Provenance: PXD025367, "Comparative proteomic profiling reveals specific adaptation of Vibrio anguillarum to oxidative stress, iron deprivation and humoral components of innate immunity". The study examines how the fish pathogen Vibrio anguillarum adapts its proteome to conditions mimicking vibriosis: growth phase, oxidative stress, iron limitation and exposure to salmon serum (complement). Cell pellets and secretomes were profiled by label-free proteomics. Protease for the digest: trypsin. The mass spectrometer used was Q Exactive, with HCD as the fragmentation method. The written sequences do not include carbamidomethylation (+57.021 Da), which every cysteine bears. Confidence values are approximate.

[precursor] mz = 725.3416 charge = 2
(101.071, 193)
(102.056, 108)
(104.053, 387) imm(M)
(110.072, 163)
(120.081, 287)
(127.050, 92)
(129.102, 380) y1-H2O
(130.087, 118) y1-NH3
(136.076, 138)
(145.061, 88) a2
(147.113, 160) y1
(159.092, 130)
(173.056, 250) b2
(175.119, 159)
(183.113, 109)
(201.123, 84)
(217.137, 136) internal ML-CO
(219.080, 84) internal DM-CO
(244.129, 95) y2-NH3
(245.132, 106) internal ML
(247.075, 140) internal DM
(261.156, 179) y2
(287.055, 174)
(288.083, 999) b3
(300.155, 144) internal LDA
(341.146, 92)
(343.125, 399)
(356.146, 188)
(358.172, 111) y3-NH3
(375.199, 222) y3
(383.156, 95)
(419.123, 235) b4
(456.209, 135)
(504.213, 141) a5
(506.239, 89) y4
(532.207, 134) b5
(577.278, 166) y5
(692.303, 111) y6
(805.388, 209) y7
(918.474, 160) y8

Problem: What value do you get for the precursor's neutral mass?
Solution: Take the m/z, subtract 1.00728, multiply what remains by 2, and you get 1448.669 Da.

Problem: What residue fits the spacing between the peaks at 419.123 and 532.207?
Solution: The spacing comes out at 113.084. That corresponds to leucine or isoleucine (L/I), residue mass 113.084.

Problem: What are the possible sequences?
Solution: N[+0.9840]GDMLILDAMNNK
Assignment confidence: firm, 98%

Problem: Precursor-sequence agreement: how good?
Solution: Theoretical m/z = 725.3393, thus error = +3.2 ppm.

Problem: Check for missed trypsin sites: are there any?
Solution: None present.

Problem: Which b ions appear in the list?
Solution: b2, b3, b4 and b5.

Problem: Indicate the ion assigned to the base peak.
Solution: The peak at m/z 288.083 belongs to b3, i.e. the first 3 residues (NGD), charge 1+.